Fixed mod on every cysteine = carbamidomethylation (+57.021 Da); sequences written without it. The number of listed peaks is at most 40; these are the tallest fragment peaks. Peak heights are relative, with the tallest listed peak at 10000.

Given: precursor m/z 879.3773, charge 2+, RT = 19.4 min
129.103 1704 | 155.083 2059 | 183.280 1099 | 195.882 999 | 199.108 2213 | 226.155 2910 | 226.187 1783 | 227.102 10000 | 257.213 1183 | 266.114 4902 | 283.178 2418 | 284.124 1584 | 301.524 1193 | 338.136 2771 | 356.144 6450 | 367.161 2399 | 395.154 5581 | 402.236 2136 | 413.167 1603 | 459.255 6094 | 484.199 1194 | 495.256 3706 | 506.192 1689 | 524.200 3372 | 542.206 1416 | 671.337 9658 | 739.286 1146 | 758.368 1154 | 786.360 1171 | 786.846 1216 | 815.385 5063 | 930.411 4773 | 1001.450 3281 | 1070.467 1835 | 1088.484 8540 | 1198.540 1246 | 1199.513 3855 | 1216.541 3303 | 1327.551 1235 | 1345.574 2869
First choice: EGPEEQSADGSPDGPKGT
Conf.: 0.99
Precursor mass error: +0.7 ppm | Intensity explained: 91% | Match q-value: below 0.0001 | Neutral mass: 1756.740 Da | Residues the ladder does not order: E1-G2, P12-D13, P15-T18
Peak identities: 402.236 -> y4, 459.255 -> y5, 671.337 -> y7, 758.368 -> y8, 815.385 -> y9, 930.411 -> y10, 1001.450 -> y11, 1088.484 -> y12, 1216.541 -> y13, 1345.574 -> y14, 786.360 -> y16++, 284.124 -> b3, 413.167 -> b4, 542.206 -> b5, 1070.467 -> y12-H2O, 1198.540 -> y13-H2O, 1199.513 -> y13-NH3, 1327.551 -> y14-H2O, 266.114 -> b3-H2O, 395.154 -> b4-H2O, 524.200 -> b5-H2O, 739.286 -> b7-H2O, 155.083 -> GP internal, 199.108 -> PE-CO internal, 226.155 -> PK internal, 227.102 -> PE internal, 283.178 -> GPK internal, 338.136 -> PEE-H2O internal, 356.144 -> PEE internal, 367.161 -> PDGP internal, 484.199 -> PEEQ internal, 495.256 -> PDGPK internal

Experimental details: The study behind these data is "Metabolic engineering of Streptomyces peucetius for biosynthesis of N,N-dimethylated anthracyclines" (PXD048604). The sample was obtained from Streptomyces peucetius subsp. caesius. Enzyme used for proteolysis: trypsin. The instrument was Q Exactive HF, and the fragmentation method was HCD.